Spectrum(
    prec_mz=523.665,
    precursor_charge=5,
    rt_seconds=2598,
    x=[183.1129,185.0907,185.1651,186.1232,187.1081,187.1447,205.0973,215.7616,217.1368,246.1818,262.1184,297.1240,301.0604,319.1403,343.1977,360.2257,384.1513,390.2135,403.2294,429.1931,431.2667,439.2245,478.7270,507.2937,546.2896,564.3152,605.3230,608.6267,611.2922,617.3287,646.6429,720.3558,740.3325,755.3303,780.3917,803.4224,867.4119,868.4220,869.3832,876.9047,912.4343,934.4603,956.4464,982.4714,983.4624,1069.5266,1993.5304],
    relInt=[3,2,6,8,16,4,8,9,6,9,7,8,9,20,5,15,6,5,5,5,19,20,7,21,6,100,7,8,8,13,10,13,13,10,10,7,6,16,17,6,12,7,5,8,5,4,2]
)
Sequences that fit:
1. SVEM[+15.9949]HKEVLEEARPGDNIGFNVK, 90%
Modified residues: oxidation on M4 | Elemental formula: C112H180N32O38S | Matched intensity: 50% | Bond coverage: 10 of 22 | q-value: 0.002 | From protein: Elongation factor 1-alpha (PF3D7_1357000, Q8I0P6) | Measured neutral mass: 2613.289 Da
Explained peaks:
mz,ion
187.1081,b2
205.0973,internal GF
246.1818,y2
262.1184,internal FN
319.1403,internal GFN
343.1977,y3-NH3
360.2257,y3
384.1513,internal PGDN
429.1931,b7^2+
478.7270,b8^2+
507.2937,y4
564.3152,y5
608.6267,b16^3+
646.6429,b17^3+
912.4343,b16^2+
956.4464,b8
1069.5266,b9

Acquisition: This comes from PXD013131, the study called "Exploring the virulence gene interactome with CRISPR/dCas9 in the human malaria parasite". This one is from Plasmodium falciparum 3D7. Enzymatic digestion was performed using trypsin. The mass spectrometer used was Q Exactive HF-X, with HCD as the fragmentation method.